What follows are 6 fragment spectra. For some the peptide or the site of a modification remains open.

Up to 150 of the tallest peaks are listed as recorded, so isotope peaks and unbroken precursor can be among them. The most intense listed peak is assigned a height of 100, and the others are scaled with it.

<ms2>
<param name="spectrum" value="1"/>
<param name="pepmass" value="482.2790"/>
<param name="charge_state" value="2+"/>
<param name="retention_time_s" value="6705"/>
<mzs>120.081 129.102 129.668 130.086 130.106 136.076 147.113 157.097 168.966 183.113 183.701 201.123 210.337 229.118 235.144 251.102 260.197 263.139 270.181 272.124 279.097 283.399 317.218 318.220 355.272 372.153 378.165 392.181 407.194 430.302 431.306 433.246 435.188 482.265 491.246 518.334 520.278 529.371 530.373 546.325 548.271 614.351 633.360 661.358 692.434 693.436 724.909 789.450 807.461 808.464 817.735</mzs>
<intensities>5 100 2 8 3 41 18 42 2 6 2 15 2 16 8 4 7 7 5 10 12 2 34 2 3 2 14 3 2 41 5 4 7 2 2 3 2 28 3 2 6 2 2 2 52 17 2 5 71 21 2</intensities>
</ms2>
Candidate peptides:
1. [Carbamyl]-LDYVLGLK | 0.85
Matched intensity: 87%
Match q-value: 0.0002
Source protein: Small ribosomal subunit protein uS4 (LOC113502023, A0A7E5WFJ6)
Peak identities:
129.10	a1
130.09	y1-NH3
130.11	a1 isotope
136.08	imm Y
147.11	y1
157.10	b1
235.14	int. YV-CO
251.10	int. DY-CO
260.20	y2
263.14	int. YV
270.18	int. VLG
272.12	b2
279.10	int. DY
317.22	y3
318.22	y3 isotope
378.17	int. DYV
407.19	a3
430.30	y4
431.31	y4 isotope
433.25	int. YVLG
435.19	b3
491.25	int. DYVL
529.37	y5
530.37	y5 isotope
692.43	y6
693.44	y6 isotope
789.45	y7-H2O
807.46	y7
808.46	y7 isotope

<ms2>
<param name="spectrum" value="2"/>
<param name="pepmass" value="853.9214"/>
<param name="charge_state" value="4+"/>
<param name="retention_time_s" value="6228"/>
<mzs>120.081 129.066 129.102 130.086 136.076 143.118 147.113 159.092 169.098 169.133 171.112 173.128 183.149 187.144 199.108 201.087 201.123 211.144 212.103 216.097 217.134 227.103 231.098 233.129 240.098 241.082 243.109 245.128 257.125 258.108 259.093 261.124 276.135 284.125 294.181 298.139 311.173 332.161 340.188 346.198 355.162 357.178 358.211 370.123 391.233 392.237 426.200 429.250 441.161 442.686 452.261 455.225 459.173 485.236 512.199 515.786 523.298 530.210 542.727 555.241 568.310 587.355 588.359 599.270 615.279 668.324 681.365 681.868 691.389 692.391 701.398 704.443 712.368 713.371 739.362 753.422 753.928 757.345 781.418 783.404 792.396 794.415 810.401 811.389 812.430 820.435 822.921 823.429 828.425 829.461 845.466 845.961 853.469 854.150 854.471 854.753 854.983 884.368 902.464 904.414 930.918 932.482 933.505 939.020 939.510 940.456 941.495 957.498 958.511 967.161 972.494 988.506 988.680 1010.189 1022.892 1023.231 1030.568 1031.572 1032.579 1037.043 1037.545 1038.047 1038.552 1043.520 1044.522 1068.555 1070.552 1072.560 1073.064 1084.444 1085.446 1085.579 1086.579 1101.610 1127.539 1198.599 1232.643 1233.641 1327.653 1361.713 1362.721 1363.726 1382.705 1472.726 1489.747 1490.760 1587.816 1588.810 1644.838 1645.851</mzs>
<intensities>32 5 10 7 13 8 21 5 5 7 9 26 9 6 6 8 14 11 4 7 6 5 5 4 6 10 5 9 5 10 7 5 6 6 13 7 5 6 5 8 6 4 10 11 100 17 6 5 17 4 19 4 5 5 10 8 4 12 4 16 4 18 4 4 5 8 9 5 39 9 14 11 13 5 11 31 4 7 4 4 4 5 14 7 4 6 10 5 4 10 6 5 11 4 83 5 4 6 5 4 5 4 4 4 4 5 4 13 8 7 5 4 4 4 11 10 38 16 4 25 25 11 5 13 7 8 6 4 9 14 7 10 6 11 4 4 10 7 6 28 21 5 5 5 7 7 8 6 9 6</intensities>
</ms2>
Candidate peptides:
1. EEEAAPAEGAELAAPLFAGPEPYAPLEPAAPAHK at M+1 | 0.90
Matched intensity: 43%
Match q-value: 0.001
Source protein: Enhancer of mRNA-decapping protein 4 isoform X1 (LOC113501101, A0A7E5WB31)
Peak identities:
120.08	imm F
129.10	y1-H2O
130.09	y1-NH3
136.08	imm Y
147.11	y1
231.10	a2
240.10	int. AEG-H2O
241.08	b2-H2O
258.11	int. AEG
259.09	b2
276.14	int. FAG
284.13	int. GPE
298.14	int. PAE
311.17	int. AAPA
332.16	int. PYA
340.19	int. PLE
346.20	y7 2+
355.16	int. PAEG
358.21	int. PLF
370.12	b3-H2O
426.20	int. PAEGA
429.25	int. APLF
441.16	b4-H2O
452.26	y4
459.17	b4
512.20	b5-H2O
515.79	y10 2+
523.30	y5
530.21	b5
555.24	int. PAEGAE
681.37	y13 2+
681.87	y13 2+ isotope
691.39	y7
692.39	y7 isotope
794.42	y15 2+
820.44	y8
822.92	y16 2+
823.43	y16 2+ isotope
884.37	b9
1030.57	y10
1031.57	y10 isotope
1032.58	y10 2nd isotope
1037.04	y20 2+
1037.55	y20 2+ isotope
1038.05	y20 2+ 2nd isotope
1038.55	y20 2+ 3rd isotope
1072.56	y21 2+
1073.06	y21 2+ isotope
1084.44	b11
1085.45	b11 isotope
1101.61	y11
1361.71	y13
1362.72	y13 isotope
1363.73	y13 2nd isotope
1587.82	y15
1588.81	y15 isotope
1644.84	y16
1645.85	y16 isotope

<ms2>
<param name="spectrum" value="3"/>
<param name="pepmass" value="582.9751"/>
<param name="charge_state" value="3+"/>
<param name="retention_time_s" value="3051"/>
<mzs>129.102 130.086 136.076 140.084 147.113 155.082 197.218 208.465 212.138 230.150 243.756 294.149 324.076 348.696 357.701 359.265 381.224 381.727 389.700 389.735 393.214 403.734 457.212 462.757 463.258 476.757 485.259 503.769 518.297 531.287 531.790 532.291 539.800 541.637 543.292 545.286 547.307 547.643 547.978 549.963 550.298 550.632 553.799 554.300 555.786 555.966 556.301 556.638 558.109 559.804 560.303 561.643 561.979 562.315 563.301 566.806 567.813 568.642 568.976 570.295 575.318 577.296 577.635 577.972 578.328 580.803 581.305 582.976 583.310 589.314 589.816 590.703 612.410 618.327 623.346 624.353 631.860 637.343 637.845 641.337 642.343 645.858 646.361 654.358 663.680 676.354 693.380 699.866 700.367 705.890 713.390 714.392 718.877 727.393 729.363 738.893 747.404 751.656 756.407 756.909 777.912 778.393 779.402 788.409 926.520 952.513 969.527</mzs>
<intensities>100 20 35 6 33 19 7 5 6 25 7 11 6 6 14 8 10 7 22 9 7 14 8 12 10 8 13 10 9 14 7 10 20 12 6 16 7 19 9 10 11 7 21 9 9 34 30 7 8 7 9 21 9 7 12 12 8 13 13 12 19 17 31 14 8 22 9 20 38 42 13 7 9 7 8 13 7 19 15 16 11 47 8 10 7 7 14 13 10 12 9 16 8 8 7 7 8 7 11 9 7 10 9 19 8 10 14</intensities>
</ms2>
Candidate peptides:
1. [Carbamyl]-KIDRHLYHALYM[Oxidation]K | 0.85
Matched intensity: 57%
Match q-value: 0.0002
Source protein: Ribosomal protein L19 (LOC113496638, A0A7E5VTX2)
Peak identities:
129.10	y1-H2O
130.09	y1-NH3
136.08	imm Y
147.11	y1
230.15	y2-CH4SO
294.15	y2
357.70	y6-CH4SO 2+
389.70	y6 2+
393.21	y3-CH4SO
403.73	b6 2+
457.21	y3
476.76	b7-NH3 2+
545.29	b8-NH3 2+
553.80	b8 2+
554.30	b8 2+ isotope
561.64	precursor-CH4SO 3+
561.98	precursor-CH4SO 3+ isotope
562.32	precursor-CH4SO 3+ 2nd isotope
570.30	y4
577.30	precursor-NH3 3+
577.64	precursor-NH3 3+ isotope
577.97	precursor-NH3 3+ 2nd isotope
580.80	b9-NH3 2+
581.31	b9-NH3 2+ isotope
582.98	precursor 3+
583.31	precursor 3+ isotope
589.31	b9 2+
589.82	b9 2+ isotope
637.34	b10-NH3 2+
637.85	b10-NH3 2+ isotope
641.34	y5
642.34	y5 isotope
645.86	b10 2+
646.36	b10 2+ isotope
676.35	b5-NH3
693.38	b5
714.39	y6-CH4SO
718.88	b11-NH3 2+
727.39	b11 2+
756.41	y12-CH4SO 2+
756.91	y12-CH4SO 2+ isotope
778.39	y6
779.40	y6 isotope
788.41	y12 2+
969.53	b7

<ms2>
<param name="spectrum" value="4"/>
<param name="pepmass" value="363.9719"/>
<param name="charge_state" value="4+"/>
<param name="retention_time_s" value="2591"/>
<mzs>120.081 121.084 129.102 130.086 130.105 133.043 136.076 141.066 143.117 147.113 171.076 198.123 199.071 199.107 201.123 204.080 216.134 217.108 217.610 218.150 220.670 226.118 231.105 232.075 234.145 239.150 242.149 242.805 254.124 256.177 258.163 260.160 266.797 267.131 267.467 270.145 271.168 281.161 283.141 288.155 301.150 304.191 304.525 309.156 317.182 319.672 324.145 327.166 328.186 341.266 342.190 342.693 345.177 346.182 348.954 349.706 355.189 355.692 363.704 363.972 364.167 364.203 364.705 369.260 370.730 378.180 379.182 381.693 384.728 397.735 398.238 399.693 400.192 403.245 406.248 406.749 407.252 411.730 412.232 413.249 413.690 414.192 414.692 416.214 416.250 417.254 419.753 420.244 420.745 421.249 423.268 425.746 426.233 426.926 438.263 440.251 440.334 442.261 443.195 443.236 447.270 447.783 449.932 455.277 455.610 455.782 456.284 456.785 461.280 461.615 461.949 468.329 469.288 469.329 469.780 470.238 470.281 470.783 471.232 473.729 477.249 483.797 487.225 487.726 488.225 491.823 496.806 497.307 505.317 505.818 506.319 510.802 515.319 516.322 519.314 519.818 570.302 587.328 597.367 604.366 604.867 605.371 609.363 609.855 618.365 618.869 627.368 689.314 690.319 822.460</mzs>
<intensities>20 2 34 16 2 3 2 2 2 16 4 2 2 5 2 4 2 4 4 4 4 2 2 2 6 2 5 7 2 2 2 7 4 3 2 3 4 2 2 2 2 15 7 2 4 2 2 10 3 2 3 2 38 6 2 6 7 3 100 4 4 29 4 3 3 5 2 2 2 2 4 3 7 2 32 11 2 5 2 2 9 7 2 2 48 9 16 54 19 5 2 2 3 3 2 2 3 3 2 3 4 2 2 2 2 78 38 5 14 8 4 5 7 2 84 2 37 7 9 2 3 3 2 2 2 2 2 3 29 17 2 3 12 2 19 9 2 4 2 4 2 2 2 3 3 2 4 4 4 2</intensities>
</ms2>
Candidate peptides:
1. ANREVRLVVVT[Dehydrated]SK | 0.55
2. ANREVRLVVVTS[Dehydrated]K | 0.35
Source protein: Protein 4.1 homolog isoform X1 (LOC113494423, A0A7E5VJS5)
Peak identities (best match):
129.10	y1-H2O
130.09	y1-NH3
130.11	y1-H2O isotope
147.11	y1
216.13	y2-H2O
234.15	y2
242.81	b6 3+
258.16	y5 2+
270.15	int. VT[Dehydrated]S
317.18	y3
342.19	b3
355.19	b6-NH3 2+
355.69	b6-NH3 2+ isotope
363.97	precursor 4+
369.26	int. VRL
398.24	y4-H2O
400.19	int. NRE
411.73	b7-NH3 2+
412.23	b7-NH3 2+ isotope
416.25	y4
417.25	y4 isotope
420.24	b7 2+
420.75	b7 2+ isotope
421.25	b7 2+ 2nd isotope
423.27	y11 3+
443.24	a4
461.28	y12 3+
461.62	y12 3+ isotope
461.95	y12 3+ 2nd isotope
468.33	int. VRLV
469.33	int. VRLV isotope
469.78	b8 2+
470.28	b8 2+ isotope
470.78	b8 2+ 2nd isotope
471.23	b4
491.82	y9 2+
497.31	y5-H2O
510.80	b9-NH3 2+
515.32	y5
516.32	y5 isotope
519.31	b9 2+
519.82	b9 2+ isotope
570.30	b5
822.46	b7-NH3

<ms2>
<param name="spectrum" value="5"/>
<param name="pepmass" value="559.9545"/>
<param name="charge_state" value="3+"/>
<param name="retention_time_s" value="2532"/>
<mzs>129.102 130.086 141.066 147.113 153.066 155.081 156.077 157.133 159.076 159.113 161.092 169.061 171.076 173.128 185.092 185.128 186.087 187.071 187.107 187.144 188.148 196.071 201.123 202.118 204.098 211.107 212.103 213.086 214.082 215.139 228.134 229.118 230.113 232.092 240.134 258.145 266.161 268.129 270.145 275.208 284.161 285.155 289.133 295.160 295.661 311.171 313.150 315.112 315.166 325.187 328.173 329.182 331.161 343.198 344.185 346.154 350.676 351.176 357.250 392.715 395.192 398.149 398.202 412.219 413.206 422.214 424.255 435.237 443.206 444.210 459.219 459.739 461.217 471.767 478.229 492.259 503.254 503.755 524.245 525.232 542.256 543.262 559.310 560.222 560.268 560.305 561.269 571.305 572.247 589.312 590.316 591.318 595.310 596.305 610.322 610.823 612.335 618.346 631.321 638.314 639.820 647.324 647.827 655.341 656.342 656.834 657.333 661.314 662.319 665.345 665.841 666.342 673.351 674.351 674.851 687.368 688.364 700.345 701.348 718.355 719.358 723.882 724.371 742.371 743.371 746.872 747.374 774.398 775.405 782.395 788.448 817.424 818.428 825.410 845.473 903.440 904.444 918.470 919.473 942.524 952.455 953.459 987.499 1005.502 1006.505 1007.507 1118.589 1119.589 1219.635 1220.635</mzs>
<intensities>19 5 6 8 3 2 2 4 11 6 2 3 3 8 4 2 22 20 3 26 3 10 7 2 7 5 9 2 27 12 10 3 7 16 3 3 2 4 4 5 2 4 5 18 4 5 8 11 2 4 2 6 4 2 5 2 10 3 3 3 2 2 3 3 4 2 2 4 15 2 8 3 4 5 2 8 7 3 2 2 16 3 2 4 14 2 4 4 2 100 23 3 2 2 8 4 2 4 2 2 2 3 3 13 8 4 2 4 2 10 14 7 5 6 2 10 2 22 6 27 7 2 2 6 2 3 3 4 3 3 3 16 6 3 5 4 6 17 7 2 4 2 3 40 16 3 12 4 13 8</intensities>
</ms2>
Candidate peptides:
1. [Carbamidomethyl]-SSVQTLSTVEPGC[Carbamidomethyl]KK | 0.70
Peak identities:
129.10	y1-H2O
130.09	y1-NH3
147.11	y1
155.08	int. PG
159.11	int. SV-CO
173.13	int. LS-CO
187.11	int. SV
187.14	int. TL-CO
188.15	int. TL-CO isotope
201.12	int. LS
202.12	int. QT-CO
204.10	a2
211.11	int. VE-H2O
212.10	int. QT-H2O
214.08	b2-H2O
215.14	int. TL
228.13	int. VQ
229.12	int. VE
230.11	int. QT
232.09	b2
275.21	y2
289.13	int. C[Carbamidomethyl]K
295.16	y5 2+
295.66	y5 2+ isotope
311.17	int. VQT-H2O
313.15	b3-H2O
315.11	int. PGC[Carbamidomethyl]
315.17	int. SVQ
325.19	int. QTL-H2O
329.18	int. VQT
331.16	b3
343.20	int. QTL
346.15	int. GC[Carbamidomethyl]K
350.68	y6-H2O 2+
351.18	y6-H2O 2+ isotope
435.24	y3
443.21	int. PGC[Carbamidomethyl]K
444.21	int. PGC[Carbamidomethyl]K isotope
459.22	b4
459.74	y8 2+
492.26	y4
503.25	y9 2+
503.76	y9 2+ isotope
542.26	b5-H2O
543.26	b5-H2O isotope
589.31	y5
590.32	y5 isotope
591.32	y5 2nd isotope
610.32	y11 2+
610.82	y11 2+ isotope
655.34	b6-H2O
656.34	b6-H2O isotope
665.35	y12-H2O 2+
665.84	y12-NH3 2+
666.34	y12-NH3 2+ isotope
673.35	b6
674.35	y12 2+
674.85	y12 2+ isotope
700.35	y6-H2O
701.35	y6-H2O isotope
718.36	y6
719.36	y6 isotope
723.88	y13 2+
742.37	b7-H2O
743.37	b7-H2O isotope
817.42	y7
818.43	y7 isotope
918.47	y8
919.47	y8 isotope
987.50	y9-H2O
1005.50	y9
1006.51	y9 isotope
1007.51	y9 2nd isotope
1118.59	y10
1119.59	y10 isotope
1219.64	y11
1220.64	y11 isotope

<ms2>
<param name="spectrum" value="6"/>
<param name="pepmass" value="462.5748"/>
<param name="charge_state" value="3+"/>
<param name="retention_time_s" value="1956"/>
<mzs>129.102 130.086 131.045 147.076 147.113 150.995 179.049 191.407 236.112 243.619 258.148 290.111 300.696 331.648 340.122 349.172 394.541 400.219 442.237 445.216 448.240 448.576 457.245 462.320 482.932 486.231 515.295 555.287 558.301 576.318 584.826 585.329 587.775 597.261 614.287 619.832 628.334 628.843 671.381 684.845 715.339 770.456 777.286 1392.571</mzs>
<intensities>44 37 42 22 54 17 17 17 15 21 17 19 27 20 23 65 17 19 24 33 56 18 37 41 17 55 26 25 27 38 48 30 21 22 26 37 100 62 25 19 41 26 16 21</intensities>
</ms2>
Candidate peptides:
1. [Carbamyl]-SSARILTQHSDK | 0.80
Peak identities:
129.10	y1-H2O
130.09	y1-NH3
131.05	b1
147.11	y1
243.62	y4 2+
340.12	int. HSD
349.17	y3
442.24	b8-NH3 2+
445.22	b4
486.23	y4
558.30	b5
584.83	y10 2+
585.33	y10 2+ isotope
597.26	y5-NH3
614.29	y5
619.83	y11-NH3 2+
671.38	b6
715.34	y6

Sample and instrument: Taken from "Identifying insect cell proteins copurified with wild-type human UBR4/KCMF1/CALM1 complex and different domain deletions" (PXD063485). Organism(s): Trichoplusia ni. Sample conditions: strain: High Five cells; material: purified recombinant human UBR4/KCMF1/CALM1 complex with copurified insect proteins; extract: HisTrap affinity and size-exclusion purification. Digestion was done with trypsin. Instrument: Orbitrap Exploris 480, HCD.